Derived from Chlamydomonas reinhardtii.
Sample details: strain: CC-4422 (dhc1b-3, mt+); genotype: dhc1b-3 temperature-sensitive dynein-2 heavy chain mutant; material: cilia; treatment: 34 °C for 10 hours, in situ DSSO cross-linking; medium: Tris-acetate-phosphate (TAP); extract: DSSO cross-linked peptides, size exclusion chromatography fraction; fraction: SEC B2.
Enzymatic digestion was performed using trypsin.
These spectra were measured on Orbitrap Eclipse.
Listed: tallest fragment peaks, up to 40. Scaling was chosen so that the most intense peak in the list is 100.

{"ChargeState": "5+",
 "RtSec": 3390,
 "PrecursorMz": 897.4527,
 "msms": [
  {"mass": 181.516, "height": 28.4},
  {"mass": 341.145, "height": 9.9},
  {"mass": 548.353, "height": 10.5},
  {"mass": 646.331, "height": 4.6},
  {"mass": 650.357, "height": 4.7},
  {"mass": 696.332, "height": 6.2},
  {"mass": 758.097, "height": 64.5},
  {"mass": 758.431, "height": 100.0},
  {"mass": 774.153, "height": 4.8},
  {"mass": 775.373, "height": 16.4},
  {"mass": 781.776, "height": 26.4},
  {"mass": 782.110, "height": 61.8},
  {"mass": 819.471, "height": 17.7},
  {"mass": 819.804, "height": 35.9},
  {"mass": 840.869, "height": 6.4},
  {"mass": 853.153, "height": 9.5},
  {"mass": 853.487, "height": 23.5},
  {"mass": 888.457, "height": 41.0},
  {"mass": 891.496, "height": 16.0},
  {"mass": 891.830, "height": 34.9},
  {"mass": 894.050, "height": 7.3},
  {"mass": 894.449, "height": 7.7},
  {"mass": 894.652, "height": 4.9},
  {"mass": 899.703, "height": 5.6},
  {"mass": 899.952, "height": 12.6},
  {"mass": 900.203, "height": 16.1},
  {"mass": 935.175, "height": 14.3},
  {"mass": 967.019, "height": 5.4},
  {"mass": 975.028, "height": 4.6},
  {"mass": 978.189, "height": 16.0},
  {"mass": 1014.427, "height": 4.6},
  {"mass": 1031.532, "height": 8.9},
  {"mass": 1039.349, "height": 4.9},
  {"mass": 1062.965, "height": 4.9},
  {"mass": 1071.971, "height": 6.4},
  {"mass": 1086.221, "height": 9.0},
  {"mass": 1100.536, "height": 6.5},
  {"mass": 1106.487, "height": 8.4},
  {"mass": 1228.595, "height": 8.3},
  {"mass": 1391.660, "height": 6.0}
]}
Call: RINFDELPDQYC(cam)EMDTLAPLLPGDERSPDVSAIRPLLAR, probability 90%
Modifications: carbamidomethylation on C12; Calculated monoisotopic mass: 4482.2312 Da; Share of listed intensity explained: 84%; Bond coverage: 15 of 38; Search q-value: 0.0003; From protein: Uncharacterized protein (CHLRE_10g446500v5, A8HZ83); Species: Chlamydomonas reinhardtii
Fragment annotation:
341.15,int(PDQ)
548.35,y10(2+)
646.33,b5
650.36,y18(3+)
696.33,b11(2+)
758.10,y21(3+)
758.43,y21(3+) M+1
775.37,b6
781.78,y22(3+)
782.11,y22(3+) M+1
819.47,y23(3+)
819.80,y23(3+) M+1
840.87,b13(2+)
853.15,y24(3+)
853.49,y24(3+) M+1
888.46,b7
891.50,y25(3+)
891.83,y25(3+) M+1
894.05,prec-NH3(5+)
935.18,y26(3+)
975.03,y18(2+)
978.19,y27(3+)
1014.43,b16(2+)
1031.53,y28(3+)
1100.54,b9
1106.49,b18(2+)
1228.60,b10
1391.66,b11